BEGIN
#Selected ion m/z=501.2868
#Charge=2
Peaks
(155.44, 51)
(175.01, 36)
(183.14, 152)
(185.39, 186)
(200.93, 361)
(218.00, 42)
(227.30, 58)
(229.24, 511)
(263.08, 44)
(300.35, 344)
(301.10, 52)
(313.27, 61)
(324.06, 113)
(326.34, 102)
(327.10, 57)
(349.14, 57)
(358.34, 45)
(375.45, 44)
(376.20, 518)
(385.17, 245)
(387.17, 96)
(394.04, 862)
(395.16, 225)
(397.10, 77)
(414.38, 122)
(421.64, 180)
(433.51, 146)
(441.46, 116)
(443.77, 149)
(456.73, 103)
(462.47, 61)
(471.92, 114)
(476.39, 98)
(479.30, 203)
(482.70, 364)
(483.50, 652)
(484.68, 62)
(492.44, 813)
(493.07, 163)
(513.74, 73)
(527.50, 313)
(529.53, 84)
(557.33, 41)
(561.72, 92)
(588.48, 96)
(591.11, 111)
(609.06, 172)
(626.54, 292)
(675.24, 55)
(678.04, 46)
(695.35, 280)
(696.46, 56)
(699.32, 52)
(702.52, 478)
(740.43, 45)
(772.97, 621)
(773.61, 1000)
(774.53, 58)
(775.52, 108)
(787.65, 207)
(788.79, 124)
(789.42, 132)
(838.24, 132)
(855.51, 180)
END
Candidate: DLANLVSAAK (99%)
Mods: none; Calculated mass: 1000.5553 Da; Error: +3.7 ppm; Explained intensity: 41%; Cleavages seen: 6 of 9; Neutral mass: 1000.559 Da; Order not shown by the fragments: D1-L2, S7-A9
Labelled peaks: b2 229.24, b3 300.35, y4-H2O 358.34, y4 376.20, b4-NH3 397.10, b4 414.38, prec-H2O²⁺ 492.44, b5 527.50, y6 588.48, b6 626.54, b7-H2O 695.35, y7 702.52, y8 773.61, y8 isotope 774.53, b9 855.51

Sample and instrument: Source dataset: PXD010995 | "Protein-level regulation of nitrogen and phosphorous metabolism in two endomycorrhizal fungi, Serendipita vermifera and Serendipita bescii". The sample analysed here came from Serendipita vermifera MAFF 305830. Sample details: method: 2D LC-MS/MS, LTQ Orbitrap. The sample was digested using trypsin. The fragment scans are low resolution (about ±0.5 m/z).